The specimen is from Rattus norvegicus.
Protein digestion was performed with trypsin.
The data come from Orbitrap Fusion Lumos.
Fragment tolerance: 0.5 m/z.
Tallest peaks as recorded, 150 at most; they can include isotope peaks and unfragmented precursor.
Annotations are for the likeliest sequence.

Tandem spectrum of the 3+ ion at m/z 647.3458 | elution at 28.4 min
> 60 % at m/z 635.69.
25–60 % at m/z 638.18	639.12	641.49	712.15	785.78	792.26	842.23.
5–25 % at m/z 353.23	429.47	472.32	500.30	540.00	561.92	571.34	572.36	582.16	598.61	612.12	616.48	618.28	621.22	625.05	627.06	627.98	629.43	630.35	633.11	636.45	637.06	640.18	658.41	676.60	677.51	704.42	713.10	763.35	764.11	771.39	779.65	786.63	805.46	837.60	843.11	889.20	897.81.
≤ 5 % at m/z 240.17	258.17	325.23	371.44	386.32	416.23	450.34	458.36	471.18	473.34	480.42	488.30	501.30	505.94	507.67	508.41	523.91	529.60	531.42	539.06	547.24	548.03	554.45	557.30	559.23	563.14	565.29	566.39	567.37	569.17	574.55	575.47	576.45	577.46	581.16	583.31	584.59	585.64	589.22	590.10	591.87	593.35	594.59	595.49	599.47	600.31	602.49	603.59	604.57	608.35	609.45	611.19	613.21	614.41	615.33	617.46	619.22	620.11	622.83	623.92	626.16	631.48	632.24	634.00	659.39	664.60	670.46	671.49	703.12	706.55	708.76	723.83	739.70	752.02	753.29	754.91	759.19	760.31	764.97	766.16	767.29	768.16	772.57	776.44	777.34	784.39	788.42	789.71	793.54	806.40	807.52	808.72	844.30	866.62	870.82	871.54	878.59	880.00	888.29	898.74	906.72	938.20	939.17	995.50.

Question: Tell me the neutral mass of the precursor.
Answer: It comes to 1939.016 Da, via (m/z − 1.00728) × 3.

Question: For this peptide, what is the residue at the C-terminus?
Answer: K, that is, lysine.

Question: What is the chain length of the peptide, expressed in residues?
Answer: Residue count: 17.

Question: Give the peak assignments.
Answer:
y_5	557.30
y_6 +T	658.41
y_11²⁺	627.06
y_12²⁺ +V	676.60
y_13²⁺ +A	712.15
y_15²⁺ +LF	842.23
y_15³⁺	561.92
b_2 +EQ	258.17
b_4-H2O	500.30
b_5-H2O	571.34
b_11-H2O²⁺	633.11
b_3-H2O or y_3-H2O	353.23
y_14²⁺ or b_14²⁺	785.78
b_16²⁺ or y_16-NH3²⁺	897.81
prec-H2O³⁺	641.49

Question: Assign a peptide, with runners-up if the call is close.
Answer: EQLFAVTHDKLTSVSHK (almost certain)